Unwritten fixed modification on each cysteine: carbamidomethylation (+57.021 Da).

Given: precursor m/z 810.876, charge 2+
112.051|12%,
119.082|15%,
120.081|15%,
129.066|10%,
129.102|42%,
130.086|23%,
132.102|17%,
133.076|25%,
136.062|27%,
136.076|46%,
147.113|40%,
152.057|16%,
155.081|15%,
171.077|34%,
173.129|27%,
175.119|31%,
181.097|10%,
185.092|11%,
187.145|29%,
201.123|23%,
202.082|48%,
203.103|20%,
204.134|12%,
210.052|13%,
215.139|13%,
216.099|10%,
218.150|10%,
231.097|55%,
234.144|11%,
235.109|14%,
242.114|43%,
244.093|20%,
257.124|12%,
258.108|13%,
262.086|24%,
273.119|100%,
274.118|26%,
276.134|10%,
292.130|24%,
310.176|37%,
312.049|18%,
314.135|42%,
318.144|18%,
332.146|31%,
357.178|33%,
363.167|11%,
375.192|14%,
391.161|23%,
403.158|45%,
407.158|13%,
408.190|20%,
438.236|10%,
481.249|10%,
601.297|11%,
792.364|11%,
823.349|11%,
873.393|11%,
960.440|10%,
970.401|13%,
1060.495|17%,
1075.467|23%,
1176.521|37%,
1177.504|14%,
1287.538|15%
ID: TETITN(+0.98)SNSAYQYK
Estimated confidence: 95%
Intensity explained: 37%; Cleavages seen: 9 of 13
Identified fragments: y1 +K (147.113); y2 +Y (310.176); y3 +Q (438.236); y4 +Y (601.297); y8 (960.440); y9 +N(+0.98) (1075.467); y10 +T (1176.521); b2 +TE (231.097); b3 +T (332.146); y1-H2O (129.102); y1-NH3 (130.086); b3-H2O (314.135); a2 (203.103); NSA internal (273.119); AYQ internal (363.167); imm(Y) (136.076)

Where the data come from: Organisms in this study: Caenorhabditis elegans and Homo sapiens. Digestion of the proteins employed trypsin. Fragmentation was carried out by HCD, with Q Exactive HF as the instrument.